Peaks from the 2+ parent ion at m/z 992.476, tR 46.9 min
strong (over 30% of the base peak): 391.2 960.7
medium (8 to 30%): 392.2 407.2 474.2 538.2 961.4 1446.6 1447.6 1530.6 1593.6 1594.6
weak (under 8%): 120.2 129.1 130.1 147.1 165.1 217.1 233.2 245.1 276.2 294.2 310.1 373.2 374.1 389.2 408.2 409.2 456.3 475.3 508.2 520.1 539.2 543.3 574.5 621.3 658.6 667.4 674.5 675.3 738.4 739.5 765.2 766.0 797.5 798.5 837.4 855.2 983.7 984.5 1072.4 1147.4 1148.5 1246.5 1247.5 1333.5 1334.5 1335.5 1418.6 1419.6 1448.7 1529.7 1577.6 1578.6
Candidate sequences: {"FQDEEVQRDVSIMPYK": "probable"}
Cleavages seen: 10 of 15; Precursor neutral mass: 1982.937 Da; Stretches of unproven order: F1-Q2, E5-D9
Annotated peaks: 391.2 (b3), 392.2 (b3 isotope), 1446.6 (b12), 407.2 (y3), 538.2 (y4), 1593.6 (y13), 1594.6 (y13 isotope), 147.1 (y1), 797.5 (y13^2), 1147.4 (b9), 276.2 (b2), 310.1 (y2), 1578.6 (b13 isotope), 1246.5 (b10), 1577.6 (b13), 129.1 (y1-18), 1333.5 (b11), 1247.5 (b10 isotope), 539.2 (y4 isotope), 738.4 (y6), 1334.5 (b11 isotope), 520.1 (b4), 373.2 (b3-18), 408.2 (y3 isotope), 389.2 (y3-18), 837.4 (y7), 621.3 (a5), 739.5 (y6 isotope)

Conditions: Proteins were cut into peptides with trypsin. Acquisition: HCD on Orbitrap Fusion. Fragment masses are of low resolution, good to about 0.5 m/z.